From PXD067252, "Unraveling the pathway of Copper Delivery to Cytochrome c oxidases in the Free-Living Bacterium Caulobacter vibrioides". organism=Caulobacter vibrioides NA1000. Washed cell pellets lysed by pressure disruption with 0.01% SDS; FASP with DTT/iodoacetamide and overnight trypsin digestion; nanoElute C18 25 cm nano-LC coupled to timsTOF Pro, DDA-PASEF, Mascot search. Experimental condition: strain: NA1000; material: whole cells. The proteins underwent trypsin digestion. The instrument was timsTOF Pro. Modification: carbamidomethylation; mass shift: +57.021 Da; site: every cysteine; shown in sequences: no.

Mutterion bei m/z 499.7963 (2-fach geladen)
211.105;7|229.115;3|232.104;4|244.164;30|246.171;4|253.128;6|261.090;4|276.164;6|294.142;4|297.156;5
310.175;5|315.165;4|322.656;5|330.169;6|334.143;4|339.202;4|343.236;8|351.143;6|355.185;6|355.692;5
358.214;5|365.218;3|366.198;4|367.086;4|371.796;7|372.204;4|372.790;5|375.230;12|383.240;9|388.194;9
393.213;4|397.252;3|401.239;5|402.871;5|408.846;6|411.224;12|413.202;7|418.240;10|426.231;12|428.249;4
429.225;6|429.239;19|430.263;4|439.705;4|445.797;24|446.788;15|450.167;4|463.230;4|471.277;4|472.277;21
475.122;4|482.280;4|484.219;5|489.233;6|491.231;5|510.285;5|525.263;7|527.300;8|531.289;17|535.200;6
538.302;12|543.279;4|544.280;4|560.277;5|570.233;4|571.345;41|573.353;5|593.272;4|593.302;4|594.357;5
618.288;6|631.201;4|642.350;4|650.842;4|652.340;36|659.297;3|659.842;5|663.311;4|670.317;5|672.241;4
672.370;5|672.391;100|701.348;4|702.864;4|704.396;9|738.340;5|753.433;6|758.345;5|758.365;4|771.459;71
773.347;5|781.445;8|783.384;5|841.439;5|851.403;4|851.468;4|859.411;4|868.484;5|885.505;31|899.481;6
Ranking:
1) LNVTVEVPK, high, 99%
Mods: none
Error: -2.8 ppm
Explained intensity: 40%
Protein match: Periplasmic protein (CCNA_03156, A0A0H3CCI1)
Protein positions: 24-32
Protein's organism: Caulobacter vibrioides
Measured neutral mass: 997.578 Da
Peptide ends: one end was not made by the enzyme
Stretches of unproven order: P8-K9
Fragment annotation:
| m/z | ion |
|---|---|
| 211.105 | b2-NH3 |
| 244.164 | y2 |
| 297.156 | int(NVT-H2O) |
| 310.175 | b3-NH3 |
| 315.165 | int(NVT) |
| 343.236 | y3 |
| 411.224 | b4-NH3 |
| 428.249 | b4 |
| 472.277 | y4 |
| 510.285 | b5-NH3 |
| 571.345 | y5 |
| 672.391 | y6 |
| 771.459 | y7 |
| 868.484 | y8-NH3 |
| 885.505 | y8 |